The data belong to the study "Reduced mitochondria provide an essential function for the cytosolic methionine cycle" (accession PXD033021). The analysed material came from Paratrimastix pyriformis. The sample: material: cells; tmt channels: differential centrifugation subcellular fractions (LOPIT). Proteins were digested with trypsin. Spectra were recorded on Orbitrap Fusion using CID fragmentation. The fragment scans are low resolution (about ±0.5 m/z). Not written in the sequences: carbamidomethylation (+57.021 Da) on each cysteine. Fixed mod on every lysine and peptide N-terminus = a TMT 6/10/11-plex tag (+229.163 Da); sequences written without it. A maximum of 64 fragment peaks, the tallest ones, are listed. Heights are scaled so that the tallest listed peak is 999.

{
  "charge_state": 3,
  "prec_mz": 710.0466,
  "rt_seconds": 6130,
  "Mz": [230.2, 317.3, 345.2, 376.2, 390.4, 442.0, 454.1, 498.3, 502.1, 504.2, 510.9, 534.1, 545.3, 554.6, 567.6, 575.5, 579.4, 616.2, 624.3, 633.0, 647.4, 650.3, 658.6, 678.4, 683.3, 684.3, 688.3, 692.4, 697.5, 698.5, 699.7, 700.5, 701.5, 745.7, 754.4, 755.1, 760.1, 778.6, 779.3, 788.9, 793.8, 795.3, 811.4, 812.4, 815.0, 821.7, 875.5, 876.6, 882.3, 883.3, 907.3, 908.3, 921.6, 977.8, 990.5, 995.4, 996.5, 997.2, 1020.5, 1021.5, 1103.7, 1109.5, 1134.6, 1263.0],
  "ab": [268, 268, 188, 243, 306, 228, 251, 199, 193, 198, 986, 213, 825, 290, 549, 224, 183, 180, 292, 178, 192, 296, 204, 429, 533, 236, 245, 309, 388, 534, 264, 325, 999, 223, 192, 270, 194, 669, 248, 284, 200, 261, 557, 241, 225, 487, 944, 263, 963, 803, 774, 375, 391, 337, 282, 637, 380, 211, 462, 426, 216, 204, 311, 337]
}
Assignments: 442.0 y7^2+, 498.3 y8^2+, 567.6 b7^2+, 624.3 b8^2+, 650.3 b3, 683.3 y5, 684.3 y5 isotope, 779.3 b4, 811.4 y6, 812.4 y6 isotope, 821.7 y13^2+, 882.3 y7, 907.3 b5, 908.3 b5 isotope, 977.8 b14^2+, 995.4 y8, 996.5 y8 isotope, 1020.5 b6
Candidates, best first:
1) EQYEQLLLAQEEHLR - 99%
PTMs: only the fixed ones; Calculated monoisotopic mass: 2127.1163 Da; Share of listed intensity explained: 33%; Cleavages seen: 10 of 14; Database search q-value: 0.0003; Organism: Paratrimastix pyriformis; Neutral mass: 2127.118 Da